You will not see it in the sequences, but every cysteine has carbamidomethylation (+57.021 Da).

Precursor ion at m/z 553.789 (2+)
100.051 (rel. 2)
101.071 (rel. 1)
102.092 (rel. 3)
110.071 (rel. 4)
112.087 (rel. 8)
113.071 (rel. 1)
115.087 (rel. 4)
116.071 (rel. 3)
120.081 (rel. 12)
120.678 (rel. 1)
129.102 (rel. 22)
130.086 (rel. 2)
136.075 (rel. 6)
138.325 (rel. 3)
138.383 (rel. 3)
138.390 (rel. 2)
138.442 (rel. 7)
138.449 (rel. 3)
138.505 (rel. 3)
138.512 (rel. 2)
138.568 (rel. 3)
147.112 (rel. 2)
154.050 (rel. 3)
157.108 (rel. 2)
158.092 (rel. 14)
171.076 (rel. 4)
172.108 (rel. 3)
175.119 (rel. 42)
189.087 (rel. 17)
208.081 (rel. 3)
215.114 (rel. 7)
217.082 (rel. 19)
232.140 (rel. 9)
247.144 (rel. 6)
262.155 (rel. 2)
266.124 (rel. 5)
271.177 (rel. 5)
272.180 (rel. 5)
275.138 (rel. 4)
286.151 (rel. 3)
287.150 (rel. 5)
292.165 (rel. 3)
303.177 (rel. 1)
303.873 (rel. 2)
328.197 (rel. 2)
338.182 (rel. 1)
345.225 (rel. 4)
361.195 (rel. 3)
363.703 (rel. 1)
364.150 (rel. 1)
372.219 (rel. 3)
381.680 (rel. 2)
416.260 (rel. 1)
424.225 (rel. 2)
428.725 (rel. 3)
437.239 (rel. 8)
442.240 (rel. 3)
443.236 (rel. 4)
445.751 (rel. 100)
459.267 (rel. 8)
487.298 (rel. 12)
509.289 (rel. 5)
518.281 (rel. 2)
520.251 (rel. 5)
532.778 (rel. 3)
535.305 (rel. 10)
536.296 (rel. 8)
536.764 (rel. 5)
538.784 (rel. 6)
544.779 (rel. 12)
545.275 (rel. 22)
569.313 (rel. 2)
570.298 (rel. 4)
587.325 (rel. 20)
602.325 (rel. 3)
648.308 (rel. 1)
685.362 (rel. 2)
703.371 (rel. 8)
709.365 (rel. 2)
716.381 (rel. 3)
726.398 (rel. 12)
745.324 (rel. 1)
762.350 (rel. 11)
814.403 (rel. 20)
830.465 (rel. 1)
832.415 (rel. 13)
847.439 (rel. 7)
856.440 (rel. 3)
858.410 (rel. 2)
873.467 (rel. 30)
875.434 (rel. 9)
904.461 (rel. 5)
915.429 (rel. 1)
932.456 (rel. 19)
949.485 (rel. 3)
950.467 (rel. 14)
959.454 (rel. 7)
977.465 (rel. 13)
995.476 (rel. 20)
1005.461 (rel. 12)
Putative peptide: SEFRQNLGR
Est. probability: 99%
PTMs: none
Formula: C46H75N17O15
Theoretical neutral mass: 1105.5629 Da
Intensity explained: 57%
Cleavages seen: 7 of 8
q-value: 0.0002
Observed mass: 1105.563 Da
Fragment assignments:
101.071  imm(Q)
112.087  imm(R-NH3)
120.081  imm(F)
157.108  y1-H2O
158.092  y1-NH3
175.119  y1
189.087  a2
215.114  y2-NH3
217.082  b2
232.140  y2
328.197  y3-NH3
345.225  y3
363.703  y6-NH3++
364.150  b3
372.219  y6++
381.680  b6++
437.239  y7-NH3++
442.240  y4-NH3
445.751  y7++
459.267  y4
520.251  b4
544.779  precursor-H2O++
545.275  precursor-NH3++
570.298  y5-NH3
587.325  y5
648.308  b5
726.398  y6-NH3
745.324  b6-NH3
762.350  b6
847.439  a7
858.410  b7-NH3
873.467  y7-NH3
875.434  b7
904.461  a8
915.429  b8-NH3
932.456  b8

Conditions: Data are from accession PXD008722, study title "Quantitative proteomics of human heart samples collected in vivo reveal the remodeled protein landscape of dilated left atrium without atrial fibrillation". The sample material stems from Homo sapiens. Recorded for this sample: material: right atrium biopsy; clinical group: mitral valve regurgitation; fraction: 12. The protease here was trypsin. Spectra from Q Exactive, fragmentation method HCD.